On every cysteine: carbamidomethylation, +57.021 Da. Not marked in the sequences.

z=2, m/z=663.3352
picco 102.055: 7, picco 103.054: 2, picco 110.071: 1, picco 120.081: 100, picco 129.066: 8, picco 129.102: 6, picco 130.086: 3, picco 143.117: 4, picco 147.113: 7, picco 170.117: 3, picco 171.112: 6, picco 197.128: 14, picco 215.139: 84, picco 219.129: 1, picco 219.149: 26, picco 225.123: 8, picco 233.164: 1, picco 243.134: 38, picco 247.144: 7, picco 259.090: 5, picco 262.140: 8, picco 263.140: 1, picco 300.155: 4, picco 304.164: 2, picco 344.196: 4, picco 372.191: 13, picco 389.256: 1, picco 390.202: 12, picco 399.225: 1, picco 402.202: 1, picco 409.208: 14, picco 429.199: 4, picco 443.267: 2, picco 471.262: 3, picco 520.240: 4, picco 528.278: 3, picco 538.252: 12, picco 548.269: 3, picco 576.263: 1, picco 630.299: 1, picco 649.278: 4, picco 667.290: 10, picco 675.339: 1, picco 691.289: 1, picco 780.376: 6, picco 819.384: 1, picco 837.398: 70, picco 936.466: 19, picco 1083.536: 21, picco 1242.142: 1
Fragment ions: 147.113 = y1 +K, 262.140 = y2 +D, 409.208 = y3 +F, 538.252 = y4 +E, 667.290 = y5 +E, 780.376 = y6 +L, 837.398 = y7 +G, 936.466 = y8 +V, 1083.536 = y9 +F, 243.134 = b2 +EI, 390.202 = b3 +F, 129.102 = y1-H2O, 130.086 = y1-NH3, 520.240 = y4-H2O, 649.278 = y5-H2O, 819.384 = y7-H2O, 225.123 = b2-H2O, 372.191 = b3-H2O, 471.262 = b4-H2O, 528.278 = b5-H2O, 102.055 = a1, 215.139 = a2, 143.117 = int(GL-CO), 171.112 = int(GL), 219.149 = int(FV-CO), 247.144 = int(FV), 259.090 = int(EE), 300.155 = int(GLE), 304.164 = int(FVG), 399.225 = int(VGLE), 429.199 = int(GLEE), 120.081 = imm. F, 263.140 = y2 iso1
Suggested sequence: EIFVGLEEFDK
Chance of being right: 99%
Modifications: none; Molecular formula: C62H92N12O20; Monoisotopic mass: 1324.6551 Da; Precursor error: +0.6 ppm; Intensity explained: 91%; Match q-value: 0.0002; Taxon: Helicobacter pylori; Residues the ladder does not order: E1-I2

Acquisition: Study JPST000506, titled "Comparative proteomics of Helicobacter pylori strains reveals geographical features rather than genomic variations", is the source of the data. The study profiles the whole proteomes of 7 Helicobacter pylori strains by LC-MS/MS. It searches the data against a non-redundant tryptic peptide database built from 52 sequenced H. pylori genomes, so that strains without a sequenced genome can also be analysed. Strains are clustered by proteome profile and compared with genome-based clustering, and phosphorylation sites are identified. Sample conditions: organism: Helicobacter pylori. The sample was digested using trypsin.